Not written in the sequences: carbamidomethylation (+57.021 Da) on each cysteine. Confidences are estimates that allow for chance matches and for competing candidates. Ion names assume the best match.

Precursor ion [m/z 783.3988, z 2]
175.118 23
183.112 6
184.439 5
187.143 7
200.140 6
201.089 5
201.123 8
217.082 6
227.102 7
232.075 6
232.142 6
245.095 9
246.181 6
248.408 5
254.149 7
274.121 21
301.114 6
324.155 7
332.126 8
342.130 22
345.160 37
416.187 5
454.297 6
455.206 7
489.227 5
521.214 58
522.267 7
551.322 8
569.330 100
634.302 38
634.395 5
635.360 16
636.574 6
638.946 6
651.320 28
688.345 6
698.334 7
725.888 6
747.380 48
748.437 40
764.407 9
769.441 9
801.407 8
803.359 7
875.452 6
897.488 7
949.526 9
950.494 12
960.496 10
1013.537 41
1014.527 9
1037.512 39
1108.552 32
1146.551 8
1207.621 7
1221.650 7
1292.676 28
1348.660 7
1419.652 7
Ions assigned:
175.118	y1
232.142	y2
651.320	y6
764.407	y7
950.494	y8
1037.512	y9
1108.552	y10
1221.650	y11
1292.676	y12
274.121	b2
345.160	b3
634.302	y6-NH3
747.380	y7-NH3
Possible sequences:
* ICALASWLGSFQGR (0.99)
Modifications: only the fixed ones
Elemental formula: C70H108N20O19S
Precursor error: +0.6 ppm
Share of listed intensity explained: 37%
Cleavages seen: 9 of 13
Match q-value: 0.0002
Neutral mass: 1564.783 Da
Residues whose order the peaks leave open: I1-C2, G9-Q12

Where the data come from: The sample was prepared from Homo sapiens. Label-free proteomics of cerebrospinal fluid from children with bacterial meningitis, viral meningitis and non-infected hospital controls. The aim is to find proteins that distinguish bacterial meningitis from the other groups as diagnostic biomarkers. The proteins had been digested by trypsin. Instrument = Q Exactive. Where isotope peaks gave a fragment's charge, it was converted to its singly charged m/z.